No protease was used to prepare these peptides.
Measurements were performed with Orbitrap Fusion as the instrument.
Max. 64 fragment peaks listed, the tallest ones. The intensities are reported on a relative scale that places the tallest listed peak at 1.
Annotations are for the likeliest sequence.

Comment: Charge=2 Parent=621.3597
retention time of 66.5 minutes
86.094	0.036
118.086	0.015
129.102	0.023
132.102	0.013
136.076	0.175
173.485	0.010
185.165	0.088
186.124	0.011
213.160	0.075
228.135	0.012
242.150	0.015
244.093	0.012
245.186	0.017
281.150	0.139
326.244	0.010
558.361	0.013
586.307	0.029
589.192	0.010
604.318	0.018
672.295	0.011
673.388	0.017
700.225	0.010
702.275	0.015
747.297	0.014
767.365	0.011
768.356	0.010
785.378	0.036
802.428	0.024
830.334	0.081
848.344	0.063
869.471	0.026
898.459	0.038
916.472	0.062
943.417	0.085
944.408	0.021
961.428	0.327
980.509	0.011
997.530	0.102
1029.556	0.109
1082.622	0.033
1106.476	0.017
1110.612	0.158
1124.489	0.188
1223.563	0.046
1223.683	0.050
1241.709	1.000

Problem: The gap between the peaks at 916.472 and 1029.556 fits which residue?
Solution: The residue mass of leucine or isoleucine (L/I) is 113.084, which matches the gap of 113.084.

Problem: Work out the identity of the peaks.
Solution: 132.10 y1, 185.17 a2, 213.16 b2, 245.19 y2, 326.24 b3, 558.36 y5, 673.39 y6, 802.43 y7, 869.47 b8, 898.46 y8-H2O, 916.47 y8, 980.51 b9-NH3, 997.53 b9, 1029.56 y9, 1082.62 a10, 1110.61 b10, 1241.71 prec

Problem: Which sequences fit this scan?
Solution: VLLNEDGKQLL (99%)
Further peaks fit a co-eluting peptide: IQDDM(+15.99)QTLYV, charge 2, m/z 621.29; its peaks: 118.09 y1, 242.15 b2, 281.15 y2, 747.30 b6, 848.34 b7, 961.43 b8, 1124.49 b9